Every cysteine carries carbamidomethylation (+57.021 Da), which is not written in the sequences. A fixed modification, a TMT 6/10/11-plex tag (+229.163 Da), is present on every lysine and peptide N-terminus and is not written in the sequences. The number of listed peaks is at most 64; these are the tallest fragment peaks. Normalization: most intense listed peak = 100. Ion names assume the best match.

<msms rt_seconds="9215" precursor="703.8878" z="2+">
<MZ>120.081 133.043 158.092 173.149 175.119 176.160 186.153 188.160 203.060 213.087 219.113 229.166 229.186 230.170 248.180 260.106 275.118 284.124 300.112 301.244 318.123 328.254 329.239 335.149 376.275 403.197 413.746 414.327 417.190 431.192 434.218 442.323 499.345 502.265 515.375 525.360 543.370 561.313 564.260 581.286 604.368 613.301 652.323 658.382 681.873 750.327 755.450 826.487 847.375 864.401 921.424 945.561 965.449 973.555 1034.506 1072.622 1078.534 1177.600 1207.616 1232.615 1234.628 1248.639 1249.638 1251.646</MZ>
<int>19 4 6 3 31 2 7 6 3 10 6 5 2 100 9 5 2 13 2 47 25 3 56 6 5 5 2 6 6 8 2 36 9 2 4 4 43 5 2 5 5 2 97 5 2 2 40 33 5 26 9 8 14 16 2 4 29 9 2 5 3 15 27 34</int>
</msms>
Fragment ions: 120.081 imm. F | 133.043 imm. C(cam) | 158.092 y1-NH3 | 175.119 y1 | 213.087 int. PD | 219.113 int. AF | 230.170 tag ion | 260.106 int. VC | 284.124 int. PDA | 301.244 a1 | 318.123 y2-NH3 | 329.239 b1 | 335.149 y2 | 414.327 a2 | 417.190 y3-NH3 | 431.192 int. PDAF | 434.218 y3 | 442.323 b2 | 515.375 a3 | 525.360 b3-H2O | 543.370 b3 | 564.260 y4-NH3 | 581.286 y4 | 652.323 y5 | 750.327 y6-NH3 | 755.450 b5 | 826.487 b6 | 847.375 y7-NH3 | 864.401 y7 | 945.561 a7 | 965.449 y8 | 973.555 b7 | 1072.622 b8 | 1078.534 y9
Proposed peptide: VLTPDAFVCR (prob. 0.99)
Formula: C60[13C]4H104N15[15N]O17S; Calculated mass: 1405.7591 Da; Mass error: +1.4 ppm; Share of listed intensity explained: 79%; Cleavages seen: 8 of 9; From protein: Plasma kallikrein (KLKB1, P03952); Protein's organism: Homo sapiens; Observed mass: 1405.761 Da

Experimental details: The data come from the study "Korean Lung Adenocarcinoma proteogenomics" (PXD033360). Sample origin: Homo sapiens. Sample conditions: material: lung tissue; clinical group: never-smoker lung adenocarcinoma without EGFR or ALK alteration; extract: tryptic peptides, high-pH reversed-phase fraction, global proteome; fraction: 14. enzyme=trypsin. Fragment spectra were generated by HCD and measured on Q Exactive.